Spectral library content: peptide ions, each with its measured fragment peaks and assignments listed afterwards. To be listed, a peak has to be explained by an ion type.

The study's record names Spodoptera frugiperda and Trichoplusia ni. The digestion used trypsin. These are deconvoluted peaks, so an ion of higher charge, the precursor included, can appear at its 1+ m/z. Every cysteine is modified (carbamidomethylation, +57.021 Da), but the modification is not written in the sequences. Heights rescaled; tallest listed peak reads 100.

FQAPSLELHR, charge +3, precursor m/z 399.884
mz 110.072 intens 6 H immonium
mz 112.087 intens 1 R-NH3 immonium
mz 120.081 intens 100 F immonium
mz 141.102 intens 8 int AP-CO
mz 156.593 intens 2 y2++
mz 157.097 intens 7 int PS-CO
mz 158.091 intens 2 y1-NH3+
mz 167.081 intens 4 int PS-H2O
mz 169.097 intens 4 int AP
mz 172.108 intens 4 int QA-CO
mz 173.128 intens 3 int SL-CO
mz 175.119 intens 20 y1+
mz 185.092 intens 7 int PS
mz 200.103 intens 1 int QA
mz 201.123 intens 1 int SL
mz 213.135 intens 2 y3++
mz 215.139 intens 3 int LE-CO
mz 238.118 intens 2 int APS-H2O
mz 243.132 intens 2 int LE
mz 251.150 intens 2 int LH
mz 256.129 intens 3 int APS
mz 259.108 intens 6 b2-NH3+
mz 276.134 intens 15 b2+
mz 280.166 intens 3 int PSL-H2O
mz 295.151 intens 3 y2-NH3+
mz 298.175 intens 2 int PSL
mz 312.178 intens 11 y2+
mz 347.171 intens 4 b3+
mz 408.235 intens 1 y3-NH3+
mz 425.262 intens 15 y3+
mz 427.216 intens 2 int PSLE
mz 536.295 intens 2 y4-H2O+
mz 554.304 intens 20 y4+
mz 667.388 intens 18 y5+
mz 736.411 intens 2 y6-H2O+
mz 754.420 intens 37 y6+
mz 833.462 intens 3 y7-H2O+
mz 851.471 intens 27 y7+
Match confidence: 99%

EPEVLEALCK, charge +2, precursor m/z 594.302
mz 129.102 intens 74 y1-H2O+
mz 130.086 intens 45 y1-NH3+
mz 133.043 intens 20 C(cam) immonium
mz 147.113 intens 71 y1+
mz 199.108 intens 15 a2+
mz 209.092 intens 59 b2-H2O+
mz 227.102 intens 11 b2+
mz 289.132 intens 12 y2-H2O+
mz 307.143 intens 98 y2+
mz 314.171 intens 34 int LEA
mz 338.134 intens 100 b3-H2O+
mz 420.229 intens 28 y3+
mz 437.204 intens 26 b4-H2O+
mz 491.265 intens 47 y4+
mz 550.287 intens 11 b5-H2O+
mz 620.307 intens 47 y5+
mz 733.391 intens 69 y6+
mz 832.459 intens 19 y7+
mz 961.504 intens 10 y8+
Match confidence: 99%